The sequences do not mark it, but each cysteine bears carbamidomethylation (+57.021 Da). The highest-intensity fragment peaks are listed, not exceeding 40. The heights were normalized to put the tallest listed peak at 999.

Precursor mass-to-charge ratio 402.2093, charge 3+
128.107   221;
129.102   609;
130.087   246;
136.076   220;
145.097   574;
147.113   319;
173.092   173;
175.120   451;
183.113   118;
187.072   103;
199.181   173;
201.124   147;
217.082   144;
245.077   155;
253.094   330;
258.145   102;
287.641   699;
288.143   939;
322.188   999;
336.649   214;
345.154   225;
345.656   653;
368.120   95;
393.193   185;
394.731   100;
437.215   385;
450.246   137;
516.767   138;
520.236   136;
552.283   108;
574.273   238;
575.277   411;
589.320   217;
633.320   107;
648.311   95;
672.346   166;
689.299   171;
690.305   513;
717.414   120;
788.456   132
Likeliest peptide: TADEAKAELEK, confident, 99%
Theoretical neutral mass: 1203.5983 Da | Explained intensity: 26% | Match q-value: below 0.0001 | Precursor neutral mass: 1203.606 Da | Order not shown by the fragments: D3-E4, A7-E10
Assignments: 129.102: y1-H2O, 145.097: a2, 147.113: y1, 130.087: y1-NH3, 589.320: y5, 173.092: b2, 516.767: y9++, 450.246: y8-H2O++, 788.456: y7, 717.414: y6, 552.283: y10++, 258.145: y2-H2O, 394.731: y7++

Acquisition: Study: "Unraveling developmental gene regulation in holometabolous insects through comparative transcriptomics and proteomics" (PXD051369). The analysed material came from Bombyx mori. Proteins were proteolysed with trypsin. Spectra were acquired by HCD fragmentation; the instrument was Orbitrap Exploris 480.